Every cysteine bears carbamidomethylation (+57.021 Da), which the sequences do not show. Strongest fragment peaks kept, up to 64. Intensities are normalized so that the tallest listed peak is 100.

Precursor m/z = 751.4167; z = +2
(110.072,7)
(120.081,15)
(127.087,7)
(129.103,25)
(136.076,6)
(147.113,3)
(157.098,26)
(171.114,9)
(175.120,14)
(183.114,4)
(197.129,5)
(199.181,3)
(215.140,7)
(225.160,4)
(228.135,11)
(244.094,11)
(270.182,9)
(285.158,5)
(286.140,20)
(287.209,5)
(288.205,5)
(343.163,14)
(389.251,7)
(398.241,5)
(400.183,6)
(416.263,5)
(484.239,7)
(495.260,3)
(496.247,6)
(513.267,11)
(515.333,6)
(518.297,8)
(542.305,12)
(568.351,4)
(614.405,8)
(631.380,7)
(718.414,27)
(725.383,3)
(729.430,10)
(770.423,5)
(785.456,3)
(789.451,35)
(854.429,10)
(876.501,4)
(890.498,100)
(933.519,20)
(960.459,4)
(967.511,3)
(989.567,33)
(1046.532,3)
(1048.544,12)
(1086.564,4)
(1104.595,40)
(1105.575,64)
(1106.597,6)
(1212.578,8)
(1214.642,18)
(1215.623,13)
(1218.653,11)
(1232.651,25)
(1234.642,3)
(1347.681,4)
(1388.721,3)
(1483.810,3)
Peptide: LGVQDVTASIETLR
How sure: confident
Modified residues: none
Calculated mass: 1500.8148 Da
Mass error: +2.7 ppm
Matched intensity: 64%
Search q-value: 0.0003
Precursor neutral mass: 1500.819 Da
Residues the ladder does not order: L1-G2
Peak assignments:
129.103  internal GV-CO
157.098  internal GV
171.114  b(2)
175.120  y(1)
197.129  internal TL-H2O
215.140  internal TL
228.135  internal VQ
244.094  internal QD
270.182  b(3)
285.158  internal GVQ
288.205  y(2)
343.163  internal VQD
389.251  y(3)
398.241  b(4)
400.183  internal GVQD
495.260  b(5)-H2O
496.247  b(5)-NH3
513.267  b(5)
518.297  y(4)
631.380  y(5)
718.414  y(6)
789.451  y(7)
854.429  b(9)-NH3
890.498  y(8)
967.511  b(10)-NH3
989.567  y(9)
1104.595  y(10)
1214.642  b(12)
1215.623  y(11)-NH3
1232.651  y(11)

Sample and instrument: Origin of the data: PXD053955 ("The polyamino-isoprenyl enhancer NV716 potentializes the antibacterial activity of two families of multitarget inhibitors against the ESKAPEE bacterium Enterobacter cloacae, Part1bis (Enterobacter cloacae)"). The sample under study is from Enterobacter cloacae. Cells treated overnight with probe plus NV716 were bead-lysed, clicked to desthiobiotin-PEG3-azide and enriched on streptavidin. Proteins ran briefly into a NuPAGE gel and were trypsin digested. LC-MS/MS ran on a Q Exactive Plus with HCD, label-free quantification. Sample details: strain: ATCC 23355; material: cell lysate; extract: streptavidin enrichment of click-labelled proteins. Peptides were generated by digestion with trypsin. Mass spectrometer: Q Exactive Plus. Processing: isotope clusters collapsed and converted to charge 1; other peaks left as measured.